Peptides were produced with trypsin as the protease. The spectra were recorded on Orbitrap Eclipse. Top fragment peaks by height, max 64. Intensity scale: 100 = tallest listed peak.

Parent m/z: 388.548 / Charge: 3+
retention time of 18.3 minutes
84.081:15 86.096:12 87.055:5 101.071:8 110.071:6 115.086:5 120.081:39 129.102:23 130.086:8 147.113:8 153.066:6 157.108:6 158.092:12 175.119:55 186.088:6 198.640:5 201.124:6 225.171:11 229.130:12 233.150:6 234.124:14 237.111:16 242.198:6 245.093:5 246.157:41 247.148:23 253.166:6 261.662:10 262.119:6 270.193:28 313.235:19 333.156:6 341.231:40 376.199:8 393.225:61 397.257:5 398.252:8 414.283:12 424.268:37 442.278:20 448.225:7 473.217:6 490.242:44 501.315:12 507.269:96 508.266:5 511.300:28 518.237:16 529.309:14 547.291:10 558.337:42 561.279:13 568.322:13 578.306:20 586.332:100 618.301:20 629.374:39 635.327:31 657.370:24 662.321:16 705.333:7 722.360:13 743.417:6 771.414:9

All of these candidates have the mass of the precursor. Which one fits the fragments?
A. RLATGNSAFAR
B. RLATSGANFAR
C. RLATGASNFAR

Candidate B. Matching b and y ions: 8 for A, 14 for B and 10 for C.

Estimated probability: 99%
Peak assignments: y1 +R 175.12, y2 +A 246.16, y3 +F 393.23, y4 +N 507.27, y5 +A 578.31, y6 +G 635.33, y7 +S 722.36, b2 +RL 270.19, b3 +A 341.23, b4 +T 442.28, b5 +S 529.31, b6 +G 586.33, b7 +A 657.37, b8 +N 771.41, y1-H2O 157.11, y1-NH3 158.09, y2-NH3 229.13, y3-NH3 376.20, y4-NH3 490.24, y5-NH3 561.28, y6-NH3 618.30, y7-NH3 705.33, b2-NH3 253.17, b4-H2O 424.27, b5-H2O 511.30, b6-H2O 568.32, a2 242.20, a3 313.24, a4 414.28, a5 501.32, a6 558.34, a7 629.37, a8 743.42, int(AN) 186.09, int(NF-CO) 234.12, int(NF) 262.12, int(ANF) 333.16, imm(L/I) 86.10, imm(N) 87.06, imm(F) 120.08